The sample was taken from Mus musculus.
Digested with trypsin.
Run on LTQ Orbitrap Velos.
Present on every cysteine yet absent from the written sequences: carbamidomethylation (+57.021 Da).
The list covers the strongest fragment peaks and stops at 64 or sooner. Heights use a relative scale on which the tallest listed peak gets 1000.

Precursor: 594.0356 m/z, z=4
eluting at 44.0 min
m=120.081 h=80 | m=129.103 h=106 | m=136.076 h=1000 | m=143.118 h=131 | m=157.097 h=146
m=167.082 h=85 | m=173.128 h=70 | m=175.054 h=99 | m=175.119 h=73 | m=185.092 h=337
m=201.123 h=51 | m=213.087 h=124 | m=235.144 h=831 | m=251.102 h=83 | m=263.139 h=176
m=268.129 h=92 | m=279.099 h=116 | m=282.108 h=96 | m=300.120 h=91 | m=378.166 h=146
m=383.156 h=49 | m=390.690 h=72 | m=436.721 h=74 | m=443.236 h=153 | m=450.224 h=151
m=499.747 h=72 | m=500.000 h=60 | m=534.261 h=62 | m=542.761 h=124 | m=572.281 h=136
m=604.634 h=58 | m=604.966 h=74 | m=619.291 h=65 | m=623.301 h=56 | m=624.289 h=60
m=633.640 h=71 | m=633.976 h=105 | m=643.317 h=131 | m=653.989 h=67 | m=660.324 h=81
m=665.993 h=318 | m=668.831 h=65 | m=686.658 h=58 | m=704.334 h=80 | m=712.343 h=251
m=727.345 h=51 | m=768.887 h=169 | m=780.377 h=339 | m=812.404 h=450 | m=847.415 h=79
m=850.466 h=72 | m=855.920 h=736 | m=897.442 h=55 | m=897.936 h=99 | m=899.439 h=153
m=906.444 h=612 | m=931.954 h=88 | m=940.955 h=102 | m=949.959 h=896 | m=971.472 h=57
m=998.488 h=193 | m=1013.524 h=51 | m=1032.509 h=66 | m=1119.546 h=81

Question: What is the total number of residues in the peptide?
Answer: It has 21 residues.

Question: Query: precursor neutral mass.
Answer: Result 2372.113 Da; calc: (m/z − 1.00728) × 4.

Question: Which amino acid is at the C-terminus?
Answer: The residue is arginine (R).

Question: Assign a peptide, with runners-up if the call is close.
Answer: VYDPSTSSLSVRWDHAEGNPR
P(correct): 99%

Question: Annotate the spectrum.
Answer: {"y1+": 175.119, "y4+": 443.236, "y5+": 572.281, "y6+": 643.317, "y7+": 780.377, "y7++": 390.690, "y10++": 619.291, "y11++": 668.831, "y12++": 712.343, "y13++": 768.887, "y14++": 812.404, "y15++": 855.920, "y16++": 906.444, "y16+++": 604.634, "y17++": 949.959, "y17+++": 633.640, "y18++": 998.488, "y18+++": 665.993, "y18++++": 499.747, "y19+++": 704.334, "b2+": 263.139, "b3+": 378.166, "y16-H2O++": 897.442, "y16-NH3++": 897.936, "y17-H2O++": 940.955, "a2+": 235.144, "int PS-CO": 157.097, "int PS-H2O": 167.082, "int SL-CO": 173.128, "int PS": 185.092, "int SL": 201.123, "int DP": 213.087, "int YD-CO": 251.102, "int YD": 279.099, "int DPS-H2O": 282.108, "int DPS": 300.120, "Imm-Y": 136.076, "y18++++ isotope": 500.000, "y16+++ isotope": 604.966, "y17+++ isotope": 633.976}